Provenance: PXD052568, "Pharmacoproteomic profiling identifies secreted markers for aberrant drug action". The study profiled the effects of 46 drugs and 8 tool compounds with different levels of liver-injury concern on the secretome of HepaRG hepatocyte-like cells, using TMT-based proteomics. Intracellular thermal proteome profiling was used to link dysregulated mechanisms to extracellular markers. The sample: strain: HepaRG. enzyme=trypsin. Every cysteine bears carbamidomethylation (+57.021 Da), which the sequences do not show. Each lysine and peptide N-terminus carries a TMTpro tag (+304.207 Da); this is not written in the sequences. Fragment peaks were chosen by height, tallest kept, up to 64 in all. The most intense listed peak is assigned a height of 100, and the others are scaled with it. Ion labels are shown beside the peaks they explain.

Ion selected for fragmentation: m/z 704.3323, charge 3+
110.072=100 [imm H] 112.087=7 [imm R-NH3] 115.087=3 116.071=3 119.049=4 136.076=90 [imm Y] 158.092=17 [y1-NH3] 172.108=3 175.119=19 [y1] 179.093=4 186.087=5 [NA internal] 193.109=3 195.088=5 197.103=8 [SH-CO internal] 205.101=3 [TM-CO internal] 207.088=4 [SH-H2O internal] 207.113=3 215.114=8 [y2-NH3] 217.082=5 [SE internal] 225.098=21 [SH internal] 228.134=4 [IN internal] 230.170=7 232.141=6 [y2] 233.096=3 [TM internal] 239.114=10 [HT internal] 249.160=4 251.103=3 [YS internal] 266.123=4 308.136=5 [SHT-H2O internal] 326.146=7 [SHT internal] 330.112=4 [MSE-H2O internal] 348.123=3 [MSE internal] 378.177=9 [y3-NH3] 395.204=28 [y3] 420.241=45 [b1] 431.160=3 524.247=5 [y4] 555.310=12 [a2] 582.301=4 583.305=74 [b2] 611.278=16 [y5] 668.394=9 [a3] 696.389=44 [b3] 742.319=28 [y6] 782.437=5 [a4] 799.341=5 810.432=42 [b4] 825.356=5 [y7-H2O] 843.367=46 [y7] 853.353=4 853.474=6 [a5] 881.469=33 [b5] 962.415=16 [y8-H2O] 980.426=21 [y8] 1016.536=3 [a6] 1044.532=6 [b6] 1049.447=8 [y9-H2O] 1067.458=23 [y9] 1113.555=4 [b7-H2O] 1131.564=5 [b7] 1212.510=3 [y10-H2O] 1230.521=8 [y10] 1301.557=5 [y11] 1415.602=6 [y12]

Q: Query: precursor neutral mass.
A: With 1.00728 as the proton mass, (m/z − 1.00728) × 3 = 2109.975 Da.

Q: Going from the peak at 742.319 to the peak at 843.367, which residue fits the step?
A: A residue mass of 101.048, that of threonine (T), matches the observed gap of 101.048.

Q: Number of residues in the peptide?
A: 15 amino acid residues.

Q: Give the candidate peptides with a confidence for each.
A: DYINAYSHTMSEYGR (very high)

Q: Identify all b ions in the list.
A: b1, b2, b3, b4, b5, b6 and b7.

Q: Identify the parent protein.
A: Syntaxin-18 (STX18, Q9P2W9), residues 73 to 87.